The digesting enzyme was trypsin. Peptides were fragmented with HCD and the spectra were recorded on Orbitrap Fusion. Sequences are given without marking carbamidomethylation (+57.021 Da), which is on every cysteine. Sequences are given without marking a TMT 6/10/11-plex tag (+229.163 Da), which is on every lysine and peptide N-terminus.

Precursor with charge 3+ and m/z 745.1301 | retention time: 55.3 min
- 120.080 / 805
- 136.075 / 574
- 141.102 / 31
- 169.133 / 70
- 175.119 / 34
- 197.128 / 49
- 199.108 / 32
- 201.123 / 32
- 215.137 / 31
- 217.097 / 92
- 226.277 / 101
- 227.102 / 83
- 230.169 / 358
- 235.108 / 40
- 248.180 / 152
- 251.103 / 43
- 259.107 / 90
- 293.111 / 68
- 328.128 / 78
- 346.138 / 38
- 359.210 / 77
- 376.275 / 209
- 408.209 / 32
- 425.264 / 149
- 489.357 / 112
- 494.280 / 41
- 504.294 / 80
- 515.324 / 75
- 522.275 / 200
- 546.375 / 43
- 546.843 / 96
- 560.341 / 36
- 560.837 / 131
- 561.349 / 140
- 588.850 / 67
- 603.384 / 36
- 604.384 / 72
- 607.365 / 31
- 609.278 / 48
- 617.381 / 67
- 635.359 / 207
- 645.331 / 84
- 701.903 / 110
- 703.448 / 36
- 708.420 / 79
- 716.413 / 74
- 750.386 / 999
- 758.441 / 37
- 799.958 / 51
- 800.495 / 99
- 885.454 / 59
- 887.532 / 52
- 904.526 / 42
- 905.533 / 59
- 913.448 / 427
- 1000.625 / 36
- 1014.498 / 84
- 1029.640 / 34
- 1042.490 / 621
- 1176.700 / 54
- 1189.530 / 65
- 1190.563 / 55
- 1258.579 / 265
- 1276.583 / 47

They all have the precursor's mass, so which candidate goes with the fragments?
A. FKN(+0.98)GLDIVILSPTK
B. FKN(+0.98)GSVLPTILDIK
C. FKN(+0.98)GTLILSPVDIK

Candidate C. Ion matches (b and y): 2 for A, 4 for B and 11 for C.

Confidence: 98%
Identified fragments: 376.275 -> y1, 489.357 -> y2, 604.384 -> y3, 703.448 -> y4, 800.495 -> y5, 887.532 -> y6, 1000.625 -> y7, 425.264 -> b3^2, 504.294 -> b5^2, 560.837 -> b6^2, 617.381 -> b7^2, 708.420 -> b9-H2O^2, 120.080 -> imm. F, 230.169 -> whole tag